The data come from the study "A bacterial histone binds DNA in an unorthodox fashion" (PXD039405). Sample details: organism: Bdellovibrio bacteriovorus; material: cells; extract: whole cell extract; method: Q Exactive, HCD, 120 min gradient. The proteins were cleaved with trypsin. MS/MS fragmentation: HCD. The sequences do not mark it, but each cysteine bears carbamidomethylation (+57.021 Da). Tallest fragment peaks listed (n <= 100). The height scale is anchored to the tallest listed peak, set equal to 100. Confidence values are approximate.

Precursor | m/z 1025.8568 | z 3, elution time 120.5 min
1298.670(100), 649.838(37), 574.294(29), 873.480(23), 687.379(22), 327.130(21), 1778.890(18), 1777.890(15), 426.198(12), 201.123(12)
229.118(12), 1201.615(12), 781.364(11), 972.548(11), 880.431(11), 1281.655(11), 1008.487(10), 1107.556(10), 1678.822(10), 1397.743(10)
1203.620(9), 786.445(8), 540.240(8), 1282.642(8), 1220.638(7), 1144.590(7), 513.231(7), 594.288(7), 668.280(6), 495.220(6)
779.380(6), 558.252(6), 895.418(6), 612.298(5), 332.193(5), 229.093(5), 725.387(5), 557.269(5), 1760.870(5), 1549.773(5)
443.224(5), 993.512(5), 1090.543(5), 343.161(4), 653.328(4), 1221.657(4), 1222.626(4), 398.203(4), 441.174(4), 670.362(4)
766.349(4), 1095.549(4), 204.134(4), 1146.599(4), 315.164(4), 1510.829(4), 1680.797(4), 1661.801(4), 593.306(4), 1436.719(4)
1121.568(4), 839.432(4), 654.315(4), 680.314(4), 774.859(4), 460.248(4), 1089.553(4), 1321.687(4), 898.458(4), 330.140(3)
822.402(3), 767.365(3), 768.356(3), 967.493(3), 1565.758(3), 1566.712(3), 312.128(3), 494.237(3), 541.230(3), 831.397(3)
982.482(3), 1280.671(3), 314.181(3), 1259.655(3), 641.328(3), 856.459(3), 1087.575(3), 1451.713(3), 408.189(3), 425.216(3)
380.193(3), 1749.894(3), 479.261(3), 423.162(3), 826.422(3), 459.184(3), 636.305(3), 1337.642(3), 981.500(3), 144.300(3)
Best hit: VENNTLNLTWNHELVPGGDVSVINQQGK (near certain, 99%)
Explained intensity: 70% | Protein: Uncharacterized protein (Bd0498, Q6MQH0) | Organism: Bdellovibrio bacteriovorus | Residues the ladder does not order: V1-E2, N4-T5, L6-L8, T9-E13, G27-K28
Ion assignments:
201.123,a2
204.134,y2
229.093,NN internal
229.118,b2
312.128,NNT-H2O internal
314.181,y3-H2O
315.164,a3
327.130,PGGD internal
330.140,NNT internal
332.193,y3
343.161,b3
380.193,HEL internal
426.198,PGGDV internal
443.224,y4-NH3
459.184,ENNT internal
460.248,y4
479.261,HELV internal
494.237,NHEL internal
513.231,PGGDVS internal
540.240,b5-H2O
541.230,b5-NH3
557.269,y5-NH3
558.252,b5
574.294,y5
641.328,y13-NH3++
649.838,y13++
653.328,b6-H2O
654.315,b6-NH3
687.379,y6
767.365,b7-H2O
768.356,b7-NH3
774.859,b13-NH3++
786.445,y7
831.397,b14-NH3++
856.459,y8-NH3
873.480,y8
898.458,b8
972.548,y9
981.500,b9-H2O
982.482,b9-NH3
1087.575,y10
1089.553,y20++
1144.590,y11
1201.615,y12
1259.655,y23++
1280.671,y13-H2O
1281.655,y13-NH3
1298.670,y13
1397.743,y14
1510.829,y15
1661.801,b14-NH3
1678.822,b14
1749.894,a15
1760.870,b15-NH3
1777.890,b15
1778.890,b15 M+1